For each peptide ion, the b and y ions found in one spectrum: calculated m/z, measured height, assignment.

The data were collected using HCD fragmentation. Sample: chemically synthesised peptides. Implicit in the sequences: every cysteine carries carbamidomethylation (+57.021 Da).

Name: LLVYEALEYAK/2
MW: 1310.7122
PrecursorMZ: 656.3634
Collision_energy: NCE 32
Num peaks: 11
147.113 15 y1
218.150 8 y2
227.175 100 b2
326.244 8 b3
381.213 19 y3
510.256 11 y4
694.377 19 y6
823.420 27 y7
986.483 77 y8
1085.551 32 y9
1198.635 5 y10

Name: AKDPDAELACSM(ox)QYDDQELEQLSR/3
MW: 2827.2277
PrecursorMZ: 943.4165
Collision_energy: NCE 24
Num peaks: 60
175.119 28 y1
200.139 24 b2
262.151 89 y2
315.166 32 b3
373.214 1 y6^2
375.235 62 y3
412.219 1 b4
420.709 1 b8^2
456.227 2 b9^2
501.764 4 y8^2
503.294 81 y4
527.246 18 b5
536.242 4 b10^2
559.278 2 y9^2
579.758 3 b11^2
598.283 25 b6
616.791 1 y10^2
632.336 100 y5
653.276 12 b12^2
698.323 13 y11^2
717.305 37 b13^2
727.326 48 b7
745.420 93 y6
762.352 19 y12^2
798.837 30 b14^2
835.870 16 y13^2
840.410 72 b8
856.351 27 b15^2
874.463 67 y7
879.386 26 y14^2
911.447 71 b9
913.864 25 b16^2
959.401 39 y15^2
977.893 21 b17^2
994.920 29 y16^2
1002.521 37 y8
1042.415 29 b18^2
1051.462 18 y17^2
1071.478 34 b10
1098.957 12 b19^2
1115.983 6 y18^2
1117.548 47 y9
1151.502 3 y19^2
1158.510 13 b11
1163.478 14 b20^2
1227.507 9 b21^2
1232.575 99 y10
1257.542 12 y21^2
1284.049 9 b22^2
1305.545 18 b12
1315.055 3 y22^2
1327.565 2 b23^2
1395.639 51 y11
1433.604 10 b13
1523.697 16 y12
1596.667 4 b14
1670.733 3 y13
1711.694 3 b15
1757.765 3 y14
1826.721 4 b16

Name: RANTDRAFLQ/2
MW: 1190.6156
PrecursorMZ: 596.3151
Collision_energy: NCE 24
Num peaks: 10
147.076 100 y1
260.160 8 y2
357.686 17 b6^2
393.204 14 b7^2
466.738 19 b8^2
523.281 41 b9^2
558.263 89 b5
634.367 99 y5
932.470 16 b8
1035.522 14 y9

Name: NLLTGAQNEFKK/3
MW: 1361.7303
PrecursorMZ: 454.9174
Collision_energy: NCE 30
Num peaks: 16
147.113 35 y1
228.134 24 b2
275.208 12 y2
276.163 5 y4^2
341.218 26 b3
397.214 5 y6^2
422.276 13 y3
432.732 11 y7^2
461.243 47 y8^2
511.767 100 y9^2
568.309 47 y10^2
624.851 6 y11^2
665.362 16 y5
793.420 13 y6
921.479 47 y8
1022.527 13 y9

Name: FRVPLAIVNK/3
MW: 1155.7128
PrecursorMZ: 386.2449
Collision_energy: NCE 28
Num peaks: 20
147.113 10 y1
202.126 4 b3^2
237.158 10 y4^2
250.653 13 b4^2
261.156 44 y2
272.676 1 y5^2
304.177 15 b2
307.195 1 b5^2
329.218 1 y6^2
342.713 2 b6^2
360.224 48 y3
377.745 2 y7^2
403.245 100 b3
473.308 28 y4
500.298 2 b4
544.345 43 y5
613.382 38 b5
657.429 7 y6
684.419 35 b6
797.503 2 b7

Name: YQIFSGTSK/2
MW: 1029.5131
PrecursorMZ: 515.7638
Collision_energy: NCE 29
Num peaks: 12
147.113 2 y1
234.145 4 y2
292.129 65 b2
313.661 2 y6^2
335.193 2 y3
392.214 6 y4
405.213 6 b3
434.232 2 y8^2
479.246 17 y5
626.314 46 y6
739.398 100 y7
867.457 8 y8